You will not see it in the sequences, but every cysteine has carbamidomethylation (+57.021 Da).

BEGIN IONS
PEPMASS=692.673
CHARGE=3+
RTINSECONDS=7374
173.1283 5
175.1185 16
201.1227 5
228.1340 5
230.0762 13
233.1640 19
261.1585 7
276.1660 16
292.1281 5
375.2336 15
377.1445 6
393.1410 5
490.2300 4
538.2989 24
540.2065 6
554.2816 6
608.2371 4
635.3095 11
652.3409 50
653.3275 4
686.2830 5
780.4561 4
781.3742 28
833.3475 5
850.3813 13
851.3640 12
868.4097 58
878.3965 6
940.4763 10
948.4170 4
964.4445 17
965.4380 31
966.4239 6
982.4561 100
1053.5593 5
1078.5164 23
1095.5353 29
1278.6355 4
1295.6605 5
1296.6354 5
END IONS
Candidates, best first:
1) IFDNYQSLLNSENYVTR	very high
PTMs: none | Intensity explained: 89% | Backbone bonds with an ion: 12 of 16 | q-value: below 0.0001 | Protein match: CAB39 (MEDL_61251, A0A8S3UV17) | Position in protein: 209-225 | Protein's organism: Mytilus edulis | Order not fixed by the main ion series: I1-F2, D3-N4, Y5-Q6, S7-L8
Interpreted peaks:
y1	175.1185
y2	276.1660
y3	375.2336
y4	538.2989
y5	652.3409
y6	781.3742
y7	868.4097
y8	982.4561
y9	1095.5353
y11	1295.6605
b2	261.1585
b4	490.2300
y5-NH3	635.3095
y8-NH3	965.4380
y9-NH3	1078.5164
y11-NH3	1278.6355
b7-H2O	850.3813
b7-NH3	851.3640
b8-NH3	964.4445
a2	233.1640
internal-SL-CO	173.1283
internal-SL	201.1227
internal-LN	228.1340
internal-DN	230.0762
internal-YQ	292.1281
internal-FDN	377.1445
internal-DNY	393.1410
internal-FDNY	540.2065

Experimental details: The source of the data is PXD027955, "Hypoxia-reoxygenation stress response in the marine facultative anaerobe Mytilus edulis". Origin (species): Mytilus edulis. Digestion: trypsin. Analysis was carried out on Q Exactive.